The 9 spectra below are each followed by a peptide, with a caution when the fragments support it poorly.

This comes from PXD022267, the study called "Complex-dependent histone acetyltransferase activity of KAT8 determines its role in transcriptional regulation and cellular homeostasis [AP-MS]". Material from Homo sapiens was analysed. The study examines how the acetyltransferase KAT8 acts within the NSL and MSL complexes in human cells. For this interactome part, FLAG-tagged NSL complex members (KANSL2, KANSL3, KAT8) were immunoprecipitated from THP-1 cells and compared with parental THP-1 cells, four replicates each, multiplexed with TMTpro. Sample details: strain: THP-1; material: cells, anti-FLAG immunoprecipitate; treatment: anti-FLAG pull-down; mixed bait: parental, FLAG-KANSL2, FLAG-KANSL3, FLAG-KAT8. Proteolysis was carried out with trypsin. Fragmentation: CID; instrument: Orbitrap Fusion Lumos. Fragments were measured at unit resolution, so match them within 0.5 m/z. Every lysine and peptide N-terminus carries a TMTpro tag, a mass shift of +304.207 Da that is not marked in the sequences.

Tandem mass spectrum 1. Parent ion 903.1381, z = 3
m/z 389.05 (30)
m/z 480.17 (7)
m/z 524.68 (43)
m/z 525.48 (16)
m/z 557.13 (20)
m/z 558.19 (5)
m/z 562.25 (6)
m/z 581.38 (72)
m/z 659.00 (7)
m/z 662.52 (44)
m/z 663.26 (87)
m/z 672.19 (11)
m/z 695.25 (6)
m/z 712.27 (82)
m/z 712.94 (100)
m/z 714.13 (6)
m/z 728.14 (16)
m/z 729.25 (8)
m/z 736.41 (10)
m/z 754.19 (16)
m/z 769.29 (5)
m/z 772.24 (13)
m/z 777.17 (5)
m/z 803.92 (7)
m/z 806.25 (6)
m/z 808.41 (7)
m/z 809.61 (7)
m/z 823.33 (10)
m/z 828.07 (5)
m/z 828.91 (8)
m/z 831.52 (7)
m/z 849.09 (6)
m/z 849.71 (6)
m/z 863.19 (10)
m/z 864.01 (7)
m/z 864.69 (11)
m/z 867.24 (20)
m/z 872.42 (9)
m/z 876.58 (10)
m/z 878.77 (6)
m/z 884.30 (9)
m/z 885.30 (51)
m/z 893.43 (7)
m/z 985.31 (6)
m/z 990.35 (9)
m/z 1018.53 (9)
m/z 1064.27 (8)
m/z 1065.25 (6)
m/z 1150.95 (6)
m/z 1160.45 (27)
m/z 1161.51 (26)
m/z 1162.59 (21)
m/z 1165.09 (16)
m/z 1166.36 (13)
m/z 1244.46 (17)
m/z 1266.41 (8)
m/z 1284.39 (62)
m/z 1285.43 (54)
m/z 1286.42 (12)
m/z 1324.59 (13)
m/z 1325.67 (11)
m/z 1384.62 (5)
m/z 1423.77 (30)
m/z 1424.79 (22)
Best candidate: GSITSVQAIYVPADDLTDPAPATT
Confidence in the match: 0.90
Competing matches: none in contention
Share of listed intensity explained: 51% | Protein: ATP synthase F(1) complex subunit beta, mitochondrial (ATP5F1B, P06576) | Location: 352-375
Annotation:
663.26	b4
712.27	b11++
581.38	b9++
1284.39	y13
1285.43	y13 isotope
524.68	b8++
1423.77	b11
389.05	y4
1160.45	b20++
1424.79	b11 isotope
557.13	y6
1244.46	b22++
1324.59	b10
672.19	y7
1325.67	b10 isotope
1018.53	b17++
1266.41	y13-H2O
1150.95	b20-H2O++
562.25	b3
558.19	y6 isotope

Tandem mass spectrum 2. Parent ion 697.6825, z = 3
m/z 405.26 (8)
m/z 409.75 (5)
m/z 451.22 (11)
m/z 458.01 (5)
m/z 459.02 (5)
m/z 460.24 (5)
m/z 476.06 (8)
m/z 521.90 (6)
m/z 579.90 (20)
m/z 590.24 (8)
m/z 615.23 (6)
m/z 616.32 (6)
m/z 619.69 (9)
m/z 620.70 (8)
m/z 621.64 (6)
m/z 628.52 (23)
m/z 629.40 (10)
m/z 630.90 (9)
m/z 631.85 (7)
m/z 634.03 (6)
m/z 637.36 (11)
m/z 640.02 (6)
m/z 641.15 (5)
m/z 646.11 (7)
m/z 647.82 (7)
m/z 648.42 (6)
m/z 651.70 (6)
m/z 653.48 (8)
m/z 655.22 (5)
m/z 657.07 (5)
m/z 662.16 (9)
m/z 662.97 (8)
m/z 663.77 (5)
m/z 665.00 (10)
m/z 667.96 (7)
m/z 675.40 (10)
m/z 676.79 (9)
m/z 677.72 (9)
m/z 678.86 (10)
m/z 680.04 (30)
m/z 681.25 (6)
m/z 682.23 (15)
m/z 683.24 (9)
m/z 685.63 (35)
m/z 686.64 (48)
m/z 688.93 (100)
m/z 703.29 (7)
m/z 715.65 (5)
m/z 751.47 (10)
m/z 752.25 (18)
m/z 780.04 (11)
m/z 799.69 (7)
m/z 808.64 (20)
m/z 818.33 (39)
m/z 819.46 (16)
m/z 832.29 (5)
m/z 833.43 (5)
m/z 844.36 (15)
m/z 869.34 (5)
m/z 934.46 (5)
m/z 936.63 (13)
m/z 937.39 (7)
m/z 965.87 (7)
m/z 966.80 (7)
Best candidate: VWLDPNETNEIANANS
Confidence in the match: 0.90
Competing matches: none in contention
Share of listed intensity explained: 18% | Protein: Large ribosomal subunit protein eL19 (RPL19, P84098) | Location: 22-37
Annotation:
818.33	b4
808.64	b11++
752.25	b10++
819.46	b4 isotope
936.63	b14++
675.40	a3
590.24	b2
405.26	y4
832.29	y8

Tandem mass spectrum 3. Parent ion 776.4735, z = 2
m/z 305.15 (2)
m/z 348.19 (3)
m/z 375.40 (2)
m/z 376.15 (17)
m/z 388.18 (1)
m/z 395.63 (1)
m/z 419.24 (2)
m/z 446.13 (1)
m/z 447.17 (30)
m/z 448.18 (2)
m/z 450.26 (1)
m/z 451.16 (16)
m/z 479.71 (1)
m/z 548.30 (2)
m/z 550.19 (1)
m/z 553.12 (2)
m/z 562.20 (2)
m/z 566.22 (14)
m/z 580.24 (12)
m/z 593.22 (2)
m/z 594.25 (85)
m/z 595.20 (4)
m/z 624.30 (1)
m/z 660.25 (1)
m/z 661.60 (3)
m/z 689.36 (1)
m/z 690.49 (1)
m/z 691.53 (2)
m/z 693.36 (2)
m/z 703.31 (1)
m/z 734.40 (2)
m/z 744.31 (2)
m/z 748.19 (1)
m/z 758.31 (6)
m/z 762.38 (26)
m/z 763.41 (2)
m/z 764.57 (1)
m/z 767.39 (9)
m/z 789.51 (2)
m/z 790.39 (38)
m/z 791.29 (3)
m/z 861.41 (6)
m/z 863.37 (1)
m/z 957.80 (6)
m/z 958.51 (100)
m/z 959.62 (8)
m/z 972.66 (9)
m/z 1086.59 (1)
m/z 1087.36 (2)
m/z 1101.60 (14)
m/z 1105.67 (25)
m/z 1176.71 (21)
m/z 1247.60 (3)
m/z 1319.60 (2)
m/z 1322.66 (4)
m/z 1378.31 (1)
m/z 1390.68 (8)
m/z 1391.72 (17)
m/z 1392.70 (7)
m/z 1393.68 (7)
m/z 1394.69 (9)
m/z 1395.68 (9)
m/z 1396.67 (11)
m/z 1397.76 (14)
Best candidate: AAFPAPIEK
Confidence in the match: 0.99
Competing matches: none in contention
Share of listed intensity explained: 76%
Annotation:
958.51	y6
594.25	b3
790.39	y4
447.17	b2
762.38	b5
1105.67	y7
1176.71	y8
376.15	b1
451.16	y1
566.22	a3
1101.60	b8
580.24	y2
767.39	p-H2O++
972.66	b7
959.62	y6 isotope
861.41	y5
595.20	b3 isotope
348.19	a1
791.29	y4 isotope
734.40	a5
419.24	a2
693.36	y3
448.18	b2 isotope
763.41	b5 isotope

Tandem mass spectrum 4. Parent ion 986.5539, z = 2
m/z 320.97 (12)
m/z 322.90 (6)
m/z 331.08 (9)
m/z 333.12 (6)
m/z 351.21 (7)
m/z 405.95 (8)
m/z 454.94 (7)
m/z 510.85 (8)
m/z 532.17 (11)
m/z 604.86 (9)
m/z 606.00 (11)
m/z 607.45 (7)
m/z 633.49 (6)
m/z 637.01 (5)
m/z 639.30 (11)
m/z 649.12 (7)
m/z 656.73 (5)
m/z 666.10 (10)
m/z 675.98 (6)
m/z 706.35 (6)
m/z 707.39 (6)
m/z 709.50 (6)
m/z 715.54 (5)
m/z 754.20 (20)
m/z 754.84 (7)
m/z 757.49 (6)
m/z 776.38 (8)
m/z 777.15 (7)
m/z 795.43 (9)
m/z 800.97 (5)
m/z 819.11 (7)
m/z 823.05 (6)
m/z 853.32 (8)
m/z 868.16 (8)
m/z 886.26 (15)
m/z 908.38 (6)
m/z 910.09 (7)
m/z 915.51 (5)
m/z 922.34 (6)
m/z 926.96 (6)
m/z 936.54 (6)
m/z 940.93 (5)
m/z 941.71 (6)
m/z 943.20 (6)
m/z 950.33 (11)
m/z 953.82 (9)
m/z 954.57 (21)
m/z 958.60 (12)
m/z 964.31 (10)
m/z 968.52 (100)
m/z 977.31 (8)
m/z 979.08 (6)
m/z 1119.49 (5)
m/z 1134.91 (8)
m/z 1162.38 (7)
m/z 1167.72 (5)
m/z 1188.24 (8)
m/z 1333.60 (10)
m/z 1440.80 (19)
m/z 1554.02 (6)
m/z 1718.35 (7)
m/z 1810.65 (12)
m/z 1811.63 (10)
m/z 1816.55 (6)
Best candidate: NLPQSFQVDTSK
Confidence in the match: 0.70
Competing matches: anything else, 0.30
Annotation:
754.20	y4
1440.80	y10
639.30	y3
532.17	b2
964.31	y6-NH3
1333.60	b9
977.31	p-H2O++
853.32	y5
757.49	b4
1119.49	b7

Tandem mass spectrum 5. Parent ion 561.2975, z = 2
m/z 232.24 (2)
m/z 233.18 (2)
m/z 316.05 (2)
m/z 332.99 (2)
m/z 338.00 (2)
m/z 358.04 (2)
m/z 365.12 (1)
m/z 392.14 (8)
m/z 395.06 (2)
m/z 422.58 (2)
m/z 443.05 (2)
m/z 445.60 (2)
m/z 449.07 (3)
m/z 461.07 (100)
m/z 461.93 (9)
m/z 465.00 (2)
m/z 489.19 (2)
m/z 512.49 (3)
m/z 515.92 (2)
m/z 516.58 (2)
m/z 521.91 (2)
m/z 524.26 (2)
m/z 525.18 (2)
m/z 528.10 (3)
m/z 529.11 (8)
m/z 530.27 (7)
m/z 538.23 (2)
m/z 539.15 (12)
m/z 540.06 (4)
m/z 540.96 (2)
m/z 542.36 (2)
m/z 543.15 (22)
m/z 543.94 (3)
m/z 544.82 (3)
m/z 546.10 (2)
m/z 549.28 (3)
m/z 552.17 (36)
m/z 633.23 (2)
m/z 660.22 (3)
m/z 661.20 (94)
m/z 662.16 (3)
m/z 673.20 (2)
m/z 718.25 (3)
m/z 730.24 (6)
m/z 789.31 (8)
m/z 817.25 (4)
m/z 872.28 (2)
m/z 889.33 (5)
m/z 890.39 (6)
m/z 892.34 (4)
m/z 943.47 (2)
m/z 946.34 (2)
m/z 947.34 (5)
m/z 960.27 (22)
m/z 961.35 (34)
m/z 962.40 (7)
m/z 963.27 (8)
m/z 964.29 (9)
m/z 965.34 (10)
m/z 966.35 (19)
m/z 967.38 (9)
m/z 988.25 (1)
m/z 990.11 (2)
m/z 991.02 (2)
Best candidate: SGPDGATGR
Confidence in the match: 0.99
Competing matches: none in contention
Share of listed intensity explained: 53% | Protein: Ras-related protein Rab-27A (RAB27A, P51159) | Location: 56-64
Annotation:
461.07	y5
661.20	b4
552.17	p-H2O++
461.93	y5 isotope
789.31	b6
392.14	b1
730.24	y8
890.39	b7
947.34	b8
662.16	b4 isotope
718.25	b5
449.07	b2
673.20	y7
546.10	b3
443.05	y5-H2O

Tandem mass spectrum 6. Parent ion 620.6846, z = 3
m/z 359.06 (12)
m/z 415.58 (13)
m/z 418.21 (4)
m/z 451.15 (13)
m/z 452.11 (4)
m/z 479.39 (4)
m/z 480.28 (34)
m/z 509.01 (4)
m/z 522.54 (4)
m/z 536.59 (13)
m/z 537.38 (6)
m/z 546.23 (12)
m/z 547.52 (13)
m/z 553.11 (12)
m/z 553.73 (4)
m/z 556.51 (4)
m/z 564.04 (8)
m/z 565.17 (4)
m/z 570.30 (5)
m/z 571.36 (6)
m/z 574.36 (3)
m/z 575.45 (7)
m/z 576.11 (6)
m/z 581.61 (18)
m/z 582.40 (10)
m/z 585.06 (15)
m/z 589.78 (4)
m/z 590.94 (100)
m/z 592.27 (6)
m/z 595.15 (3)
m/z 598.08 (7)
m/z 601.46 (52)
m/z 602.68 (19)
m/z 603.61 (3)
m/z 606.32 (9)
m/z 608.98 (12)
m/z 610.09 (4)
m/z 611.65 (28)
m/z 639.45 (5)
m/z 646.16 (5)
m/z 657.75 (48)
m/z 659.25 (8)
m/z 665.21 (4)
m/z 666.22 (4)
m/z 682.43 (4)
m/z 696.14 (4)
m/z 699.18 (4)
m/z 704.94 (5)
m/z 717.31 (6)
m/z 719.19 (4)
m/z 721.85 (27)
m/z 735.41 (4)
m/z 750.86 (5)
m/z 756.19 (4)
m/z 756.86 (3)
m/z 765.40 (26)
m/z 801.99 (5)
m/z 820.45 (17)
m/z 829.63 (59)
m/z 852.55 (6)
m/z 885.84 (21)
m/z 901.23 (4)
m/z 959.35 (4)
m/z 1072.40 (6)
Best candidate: NVQALEIELQSQLA
Confidence in the match: 0.90
Competing matches: none in contention
Share of listed intensity explained: 41% | Protein: Keratin, type I cytoskeletal 10 (KRT10, P13645) | Location: 371-384
Annotation:
829.63	b12++
601.46	b8++
657.75	b9++
480.28	b6++
721.85	b10++
765.40	b11++
885.84	b13++
820.45	b12-H2O++
546.23	y5
659.25	y6
717.31	b4
418.21	y4

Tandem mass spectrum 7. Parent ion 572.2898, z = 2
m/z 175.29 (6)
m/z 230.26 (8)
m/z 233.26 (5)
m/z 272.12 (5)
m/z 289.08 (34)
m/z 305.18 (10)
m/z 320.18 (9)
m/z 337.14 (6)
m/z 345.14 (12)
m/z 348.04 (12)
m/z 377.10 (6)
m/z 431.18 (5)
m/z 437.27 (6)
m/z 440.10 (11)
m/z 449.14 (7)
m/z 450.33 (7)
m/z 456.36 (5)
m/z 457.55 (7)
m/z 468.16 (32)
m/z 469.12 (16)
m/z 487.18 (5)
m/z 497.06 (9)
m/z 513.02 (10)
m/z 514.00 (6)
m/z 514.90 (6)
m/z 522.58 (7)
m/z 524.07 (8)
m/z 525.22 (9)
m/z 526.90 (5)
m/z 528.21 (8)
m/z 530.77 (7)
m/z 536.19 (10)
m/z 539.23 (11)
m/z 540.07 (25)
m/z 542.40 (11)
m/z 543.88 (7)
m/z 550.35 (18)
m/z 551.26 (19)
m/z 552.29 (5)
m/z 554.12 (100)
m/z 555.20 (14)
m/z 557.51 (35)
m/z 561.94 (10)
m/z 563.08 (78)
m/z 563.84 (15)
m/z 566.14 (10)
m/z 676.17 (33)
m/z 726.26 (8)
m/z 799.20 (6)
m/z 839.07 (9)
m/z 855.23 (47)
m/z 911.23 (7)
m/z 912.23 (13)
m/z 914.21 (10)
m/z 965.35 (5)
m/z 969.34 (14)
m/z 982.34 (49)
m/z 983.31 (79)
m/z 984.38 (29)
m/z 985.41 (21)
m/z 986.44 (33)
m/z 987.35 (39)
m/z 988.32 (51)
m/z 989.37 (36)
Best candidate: YGGGSEGGR
Confidence in the match: 0.99
Competing matches: none in contention
Share of listed intensity explained: 35% | Protein: Heterogeneous nuclear ribonucleoprotein L (HNRNPL, P14866) | Location: 48-56
Annotation:
554.12	a3
563.08	p-H2O++
855.23	b6
289.08	y3
676.17	y8
468.16	b1
969.34	b8
912.23	b7
440.10	a1
525.22	b2
497.06	a2
726.26	b5
487.18	y5-H2O
272.12	y3-NH3

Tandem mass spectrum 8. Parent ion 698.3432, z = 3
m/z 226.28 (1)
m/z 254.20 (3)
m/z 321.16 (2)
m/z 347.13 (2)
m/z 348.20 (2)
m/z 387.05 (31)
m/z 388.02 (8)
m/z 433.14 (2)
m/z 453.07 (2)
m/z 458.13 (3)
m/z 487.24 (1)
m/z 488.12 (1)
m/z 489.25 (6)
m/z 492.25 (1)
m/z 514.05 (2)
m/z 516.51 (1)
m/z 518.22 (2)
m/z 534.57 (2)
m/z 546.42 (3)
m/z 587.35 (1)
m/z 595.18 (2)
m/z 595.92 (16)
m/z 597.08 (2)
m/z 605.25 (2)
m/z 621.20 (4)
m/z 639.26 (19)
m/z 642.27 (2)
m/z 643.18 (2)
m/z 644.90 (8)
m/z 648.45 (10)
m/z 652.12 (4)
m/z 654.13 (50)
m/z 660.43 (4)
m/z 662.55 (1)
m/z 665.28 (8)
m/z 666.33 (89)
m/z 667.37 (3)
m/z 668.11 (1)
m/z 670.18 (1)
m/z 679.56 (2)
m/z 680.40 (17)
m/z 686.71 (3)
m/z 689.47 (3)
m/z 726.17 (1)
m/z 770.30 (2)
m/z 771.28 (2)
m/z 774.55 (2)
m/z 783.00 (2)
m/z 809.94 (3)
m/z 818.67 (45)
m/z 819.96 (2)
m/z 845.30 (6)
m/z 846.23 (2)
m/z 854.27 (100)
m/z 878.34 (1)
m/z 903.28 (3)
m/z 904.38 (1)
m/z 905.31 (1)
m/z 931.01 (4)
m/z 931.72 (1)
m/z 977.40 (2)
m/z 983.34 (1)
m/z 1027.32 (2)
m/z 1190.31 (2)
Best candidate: NVSTGDVNVEMNAAPGVD
Confidence in the match: 0.90
Competing matches: none in contention
Share of listed intensity explained: 43% | Protein: Keratin, type I cytoskeletal 10 (KRT10, P13645) | Location: 296-313
Annotation:
854.27	b14++
818.67	b13++
387.05	y4
595.92	b9++
388.02	y4 isotope
660.43	b10++
931.01	b16++
458.13	y5
903.28	y9
783.00	b12++
904.38	y9 isotope

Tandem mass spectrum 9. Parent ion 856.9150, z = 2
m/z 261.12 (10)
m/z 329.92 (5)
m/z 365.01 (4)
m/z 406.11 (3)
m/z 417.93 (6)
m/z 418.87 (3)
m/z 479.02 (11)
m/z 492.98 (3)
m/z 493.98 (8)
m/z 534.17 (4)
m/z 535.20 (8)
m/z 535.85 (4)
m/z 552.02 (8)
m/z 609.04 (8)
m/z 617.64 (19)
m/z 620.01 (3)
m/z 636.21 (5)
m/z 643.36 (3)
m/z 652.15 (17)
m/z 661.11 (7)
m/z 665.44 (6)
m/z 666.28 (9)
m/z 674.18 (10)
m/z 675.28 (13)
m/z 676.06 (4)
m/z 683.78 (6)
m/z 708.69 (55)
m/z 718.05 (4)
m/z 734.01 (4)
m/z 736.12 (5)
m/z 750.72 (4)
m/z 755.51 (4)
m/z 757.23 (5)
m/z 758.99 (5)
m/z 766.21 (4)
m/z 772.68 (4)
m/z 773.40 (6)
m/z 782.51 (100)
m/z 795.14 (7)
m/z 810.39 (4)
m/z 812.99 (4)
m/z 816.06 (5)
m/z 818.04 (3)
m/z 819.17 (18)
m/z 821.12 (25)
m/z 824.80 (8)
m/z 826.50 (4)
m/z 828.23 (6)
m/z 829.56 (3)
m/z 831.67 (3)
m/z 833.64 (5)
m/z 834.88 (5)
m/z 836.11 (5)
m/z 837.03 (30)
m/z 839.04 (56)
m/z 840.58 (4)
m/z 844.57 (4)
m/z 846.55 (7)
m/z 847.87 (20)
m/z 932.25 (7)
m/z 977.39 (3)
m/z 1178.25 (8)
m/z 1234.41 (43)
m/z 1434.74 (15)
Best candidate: TEPTEDSGISLEM
Confidence in the match: 0.65
Competing matches: anything else, 0.35
Annotation:
1234.41	b9
847.87	p-H2O++
1434.74	b11
479.02	y4
261.12	y2-H2O
535.20	b2
1178.25	y11
736.12	y7
977.39	b6
406.11	b1